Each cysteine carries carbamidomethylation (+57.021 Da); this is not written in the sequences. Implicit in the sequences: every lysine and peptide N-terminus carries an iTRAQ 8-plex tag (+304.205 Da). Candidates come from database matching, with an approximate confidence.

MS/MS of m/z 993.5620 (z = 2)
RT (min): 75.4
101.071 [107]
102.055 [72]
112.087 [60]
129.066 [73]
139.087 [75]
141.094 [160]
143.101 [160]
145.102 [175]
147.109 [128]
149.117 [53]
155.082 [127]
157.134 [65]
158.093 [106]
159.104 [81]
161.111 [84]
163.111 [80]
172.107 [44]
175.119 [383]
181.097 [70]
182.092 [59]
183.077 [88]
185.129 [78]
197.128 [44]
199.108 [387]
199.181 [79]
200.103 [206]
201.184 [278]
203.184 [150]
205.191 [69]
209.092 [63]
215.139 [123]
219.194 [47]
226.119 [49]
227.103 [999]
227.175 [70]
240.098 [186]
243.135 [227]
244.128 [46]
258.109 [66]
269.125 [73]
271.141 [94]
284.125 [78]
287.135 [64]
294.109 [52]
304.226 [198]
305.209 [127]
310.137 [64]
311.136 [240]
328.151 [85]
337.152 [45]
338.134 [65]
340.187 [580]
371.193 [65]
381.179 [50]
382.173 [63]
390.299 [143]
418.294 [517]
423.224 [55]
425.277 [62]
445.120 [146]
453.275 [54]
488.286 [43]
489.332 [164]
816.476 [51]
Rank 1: LATPELLEQAQALER (confidence 90%)
Modifications: only the fixed ones | Protein match: eEF1A lysine and N-terminal methyltransferase (Mettl13, A0A8I5ZV13) | Position in protein: 666-680 | Neutral mass: 1985.109 Da
Ion assignments:
175.119	y1
488.286	y4
418.294	b1
489.332	b2
816.476	b5
158.093	y1-NH3
287.135	y2-NH3
390.299	a1
101.071	Q immonium
102.055	E immonium
112.087	R-NH3 immonium
305.209	tag ion

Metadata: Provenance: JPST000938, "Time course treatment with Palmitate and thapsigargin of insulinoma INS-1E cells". Taxon: Rattus rattus. The sample: material: INS-1E insulinoma cells; strain: INS-1E. The protease used was trypsin. Fragment spectra were generated by HCD and measured on LTQ Orbitrap Velos.